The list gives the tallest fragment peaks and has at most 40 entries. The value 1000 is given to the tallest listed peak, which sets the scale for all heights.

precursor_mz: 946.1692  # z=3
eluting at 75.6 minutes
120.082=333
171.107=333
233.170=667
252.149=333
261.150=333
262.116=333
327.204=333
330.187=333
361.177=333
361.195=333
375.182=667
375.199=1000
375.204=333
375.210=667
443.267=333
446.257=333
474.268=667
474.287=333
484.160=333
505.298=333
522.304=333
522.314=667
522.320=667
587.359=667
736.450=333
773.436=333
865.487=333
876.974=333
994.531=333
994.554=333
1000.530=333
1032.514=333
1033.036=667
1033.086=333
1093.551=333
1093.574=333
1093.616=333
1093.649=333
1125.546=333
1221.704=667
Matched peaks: y4 (522.314), y6 +TL (736.450), y7 +E (865.487), y8 +E (994.531), y9 +V (1093.616), y10 +K (1221.704), y18++ (1032.514), y20++ +GE (1125.546), b3 +IFN (375.204), b4 +V (474.268), b5 +L (587.359), y4-NH3 (505.298), y18-CH4SO++ (1000.530), internal NVL (327.204), immonium F (120.082)
Candidates, best first:
#1 IFNVLGEPVDNM[+15.9949]GNVKVEETLPIHR, probability 90%
Mods: oxidation on M12; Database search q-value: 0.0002; Stretches of unproven order: I1-N3, G6-E7, P8-V15, T20-L21, P22-R25

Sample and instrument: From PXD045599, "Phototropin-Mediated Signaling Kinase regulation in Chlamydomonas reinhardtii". The sample was sourced from Chlamydomonas reinhardtii. Cleaved with trypsin. Source instrument: TripleTOF 5600.